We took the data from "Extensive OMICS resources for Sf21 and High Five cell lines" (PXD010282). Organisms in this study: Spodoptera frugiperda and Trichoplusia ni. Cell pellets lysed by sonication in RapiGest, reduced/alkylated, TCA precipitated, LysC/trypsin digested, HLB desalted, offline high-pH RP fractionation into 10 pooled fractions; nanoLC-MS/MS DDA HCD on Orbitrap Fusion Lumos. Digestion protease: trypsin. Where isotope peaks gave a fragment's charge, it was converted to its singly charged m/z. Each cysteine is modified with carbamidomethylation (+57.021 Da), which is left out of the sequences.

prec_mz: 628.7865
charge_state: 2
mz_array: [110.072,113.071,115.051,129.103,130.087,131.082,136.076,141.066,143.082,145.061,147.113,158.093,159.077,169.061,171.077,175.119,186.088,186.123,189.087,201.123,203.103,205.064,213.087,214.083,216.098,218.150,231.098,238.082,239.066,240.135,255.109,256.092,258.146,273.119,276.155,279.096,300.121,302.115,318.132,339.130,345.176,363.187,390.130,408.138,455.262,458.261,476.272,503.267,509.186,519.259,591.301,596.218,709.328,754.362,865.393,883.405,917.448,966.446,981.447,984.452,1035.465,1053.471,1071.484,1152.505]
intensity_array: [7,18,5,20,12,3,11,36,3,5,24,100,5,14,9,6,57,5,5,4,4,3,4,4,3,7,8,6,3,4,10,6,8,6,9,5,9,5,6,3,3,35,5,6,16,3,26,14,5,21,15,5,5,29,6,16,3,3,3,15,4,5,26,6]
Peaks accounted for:
ion	m/z
y1 +K	147.11
y2 +E	276.16
y3 +S	363.19
y4 +L	476.27
y5 +D	591.30
y6 +Y	754.36
y7 +E	883.41
y8 +T	984.45
y9 +S	1071.48
b2 +NA	186.09
b3 +S	273.12
y1-H2O	129.10
y1-NH3	130.09
y2-H2O	258.15
y3-H2O	345.18
y4-H2O	458.26
y7-H2O	865.39
y8-H2O	966.45
y9-H2O	1053.47
b2-NH3	169.06
b3-H2O	255.11
b3-NH3	256.09
a2	158.09
AS-CO internal	131.08
AS-H2O internal	141.07
AS internal	159.08
ST-H2O internal	171.08
ST internal	189.09
LS internal	201.12
TE-CO internal	203.10
TE-H2O internal	213.09
TE internal	231.10
YD internal	279.10
STE-H2O internal	300.12
STE internal	318.13
EYD-H2O internal	390.13
EYD internal	408.14
TEYD internal	509.19
Imm-Y	136.08
Candidate: NASTEYDLSEK - 99%
Mods: none
Theoretical neutral mass: 1255.5568 Da
Precursor mass error: +1.3 ppm
Share of listed intensity explained: 78%
Bonds covered: 9 of 10
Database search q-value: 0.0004
Specificity: one end was not made by the enzyme
Residues the ladder does not order: N1-A2